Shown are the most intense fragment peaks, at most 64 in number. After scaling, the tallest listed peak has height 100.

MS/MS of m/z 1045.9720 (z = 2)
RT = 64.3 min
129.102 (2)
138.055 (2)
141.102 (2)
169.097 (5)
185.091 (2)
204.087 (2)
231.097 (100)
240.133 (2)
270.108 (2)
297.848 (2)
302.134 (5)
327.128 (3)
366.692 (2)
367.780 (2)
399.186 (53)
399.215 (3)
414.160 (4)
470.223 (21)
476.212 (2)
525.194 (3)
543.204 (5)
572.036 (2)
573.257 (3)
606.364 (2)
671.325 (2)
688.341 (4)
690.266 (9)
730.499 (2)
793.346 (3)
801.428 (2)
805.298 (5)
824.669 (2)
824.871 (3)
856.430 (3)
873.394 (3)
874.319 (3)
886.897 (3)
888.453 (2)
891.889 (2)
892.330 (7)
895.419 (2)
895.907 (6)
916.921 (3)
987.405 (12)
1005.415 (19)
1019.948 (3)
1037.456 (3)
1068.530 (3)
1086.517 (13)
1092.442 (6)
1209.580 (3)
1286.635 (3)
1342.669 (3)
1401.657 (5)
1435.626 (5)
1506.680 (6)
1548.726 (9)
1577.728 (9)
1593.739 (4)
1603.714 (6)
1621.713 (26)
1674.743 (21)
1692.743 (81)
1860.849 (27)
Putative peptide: DPGGSEFDSISKNTWAPAPD
Conf.: 99%
Mods: none | Molecular formula: C91H131N23O34 | Monoisotopic mass: 2089.9229 Da | Bond coverage: 14 of 19 | From protein: Protein ILRUN (ILRUN, A0AAA9RX60) | Measured neutral mass: 2089.929 Da | Residues the ladder does not order: D1-G3, K12-T14, P19-D20
Fragment ions: 231.097 y2+ +PD; 302.134 y3+ +A; 399.186 y4+ +P; 470.223 y5+ +A; 1086.517 y10+; 1286.635 y12+ +SI; 1401.657 y13+ +D; 1548.726 y14+ +F; 270.108 b3+ +DPG; 327.128 b4+ +G; 414.160 b5+ +S; 543.204 b6+ +E; 690.266 b7+ +F; 805.298 b8+ +D; 892.330 b9+ +S; 1005.415 b10+ +I; 1092.442 b11+ +S; 1435.626 b14+ +KNT; 1621.713 b15+ +W; 1692.743 b16+ +A; 1860.849 b18+ +PA; 525.194 b6-H2O+; 874.319 b9-H2O+; 987.405 b10-H2O+; 1603.714 b15-H2O+; 1674.743 b16-H2O+; 886.897 b17-NH3++; 185.091 a2+; 1037.456 p-NH3++; 141.102 int. AP-CO; 169.097 int. AP; 240.133 int. APA

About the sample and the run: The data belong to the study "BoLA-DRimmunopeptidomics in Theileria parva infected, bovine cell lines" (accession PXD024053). Material from Bos taurus was analysed. Immunopeptidomics of Theileria parva-infected bovine lymphocyte cell lines with defined BoLA genotypes, to identify parasite peptides presented by BoLA-I and BoLA-DR as candidate T-cell antigens. These runs hold BoLA-DR (ILA-21) eluted peptides from individual cell lines, split into pooled odd and even HPLC fractions. Peptides analyzed as is, no protease digest.